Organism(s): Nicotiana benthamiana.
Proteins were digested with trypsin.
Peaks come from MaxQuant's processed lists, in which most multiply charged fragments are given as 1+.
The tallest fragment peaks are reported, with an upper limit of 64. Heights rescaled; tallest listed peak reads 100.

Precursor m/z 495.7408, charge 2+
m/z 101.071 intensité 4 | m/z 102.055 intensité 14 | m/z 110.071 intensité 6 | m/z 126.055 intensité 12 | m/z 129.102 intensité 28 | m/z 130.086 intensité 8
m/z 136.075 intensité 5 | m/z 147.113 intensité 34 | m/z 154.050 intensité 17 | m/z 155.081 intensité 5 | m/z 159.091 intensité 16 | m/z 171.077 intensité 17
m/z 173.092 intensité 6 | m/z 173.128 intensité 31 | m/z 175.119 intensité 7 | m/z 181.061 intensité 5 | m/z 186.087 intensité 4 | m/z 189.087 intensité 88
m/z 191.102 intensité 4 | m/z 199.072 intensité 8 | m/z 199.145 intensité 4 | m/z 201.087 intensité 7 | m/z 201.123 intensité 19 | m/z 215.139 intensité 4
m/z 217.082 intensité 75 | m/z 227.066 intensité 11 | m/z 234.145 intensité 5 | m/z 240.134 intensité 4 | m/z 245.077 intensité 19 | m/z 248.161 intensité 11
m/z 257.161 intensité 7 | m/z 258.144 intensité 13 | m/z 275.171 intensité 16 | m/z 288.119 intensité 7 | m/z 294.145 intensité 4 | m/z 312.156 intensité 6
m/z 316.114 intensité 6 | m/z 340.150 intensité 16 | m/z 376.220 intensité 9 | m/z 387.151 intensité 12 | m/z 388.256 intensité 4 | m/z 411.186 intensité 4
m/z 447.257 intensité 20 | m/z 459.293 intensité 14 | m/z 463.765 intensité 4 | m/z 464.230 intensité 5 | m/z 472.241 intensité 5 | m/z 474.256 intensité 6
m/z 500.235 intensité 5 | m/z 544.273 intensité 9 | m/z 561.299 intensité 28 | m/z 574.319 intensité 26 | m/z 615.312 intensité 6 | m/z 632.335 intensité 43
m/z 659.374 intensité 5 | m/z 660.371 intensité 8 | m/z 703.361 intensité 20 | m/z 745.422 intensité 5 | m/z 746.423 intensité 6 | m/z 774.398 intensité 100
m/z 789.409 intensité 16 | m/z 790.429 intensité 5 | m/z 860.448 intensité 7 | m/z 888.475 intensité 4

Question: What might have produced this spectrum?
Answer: SEAEDAIQK, firm, 99%

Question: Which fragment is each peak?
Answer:
147.11 → y1
275.17 → y2
388.26 → y3
459.29 → y4
574.32 → y5
703.36 → y6
774.40 → y7
217.08 → b2
288.12 → b3
129.10 → y1-H2O
130.09 → y1-NH3
257.16 → y2-H2O
258.14 → y2-NH3
199.07 → b2-H2O
189.09 → a2
173.09 → internal-EA-CO
201.09 → internal-EA
227.07 → internal-ED-H2O
245.08 → internal-ED
316.11 → internal-AED
387.15 → internal-AEDA
101.07 → immonium Q
102.06 → immonium E

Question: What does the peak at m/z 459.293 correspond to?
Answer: The identity of the m/z 459.293 peak is y4: the last 4 residues (AIQK), charge 1+.

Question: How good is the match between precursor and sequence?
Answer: m/z (calc) = 495.7406; error = +0.5 ppm.